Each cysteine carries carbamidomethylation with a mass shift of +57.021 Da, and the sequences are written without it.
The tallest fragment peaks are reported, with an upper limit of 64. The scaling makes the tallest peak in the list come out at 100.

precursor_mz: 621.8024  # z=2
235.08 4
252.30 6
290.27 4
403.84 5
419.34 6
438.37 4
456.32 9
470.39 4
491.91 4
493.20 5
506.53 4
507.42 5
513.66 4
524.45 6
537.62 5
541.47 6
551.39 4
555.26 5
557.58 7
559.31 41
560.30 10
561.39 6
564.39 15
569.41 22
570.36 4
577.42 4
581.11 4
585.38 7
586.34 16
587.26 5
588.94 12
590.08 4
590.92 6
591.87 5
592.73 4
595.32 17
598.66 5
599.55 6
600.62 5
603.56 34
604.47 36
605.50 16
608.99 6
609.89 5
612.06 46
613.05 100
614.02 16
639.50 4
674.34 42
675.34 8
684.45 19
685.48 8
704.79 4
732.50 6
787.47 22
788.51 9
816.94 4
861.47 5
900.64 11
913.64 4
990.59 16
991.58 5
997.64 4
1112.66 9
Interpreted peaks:
mz,ion
290.27,y2+
559.31,y5+
674.34,y6+
787.47,y7+
900.64,y8+
456.32,b5+
569.41,b6+
684.45,b7+
438.37,b5-H2O+
551.39,b6-H2O+
613.05,precursor-H2O++
560.30,y5+ isotope
570.36,b6+ isotope
675.34,y6+ isotope
685.48,b7+ isotope
788.51,y7+ isotope
Sequence: VGGELIDPGDDR
Confidence: 80%
Precursor neutral mass: 1241.590 Da

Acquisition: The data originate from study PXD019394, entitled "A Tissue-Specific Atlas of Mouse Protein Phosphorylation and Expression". The sample was prepared from Mus musculus. Experimental condition: run type: fraction series; material: brain; extract: whole proteome, in-gel tryptic digest; fraction: 2. The protease used was trypsin. Spectra were recorded on LTQ Orbitrap using CID fragmentation. Expect fragment mass errors of up to 0.5 m/z.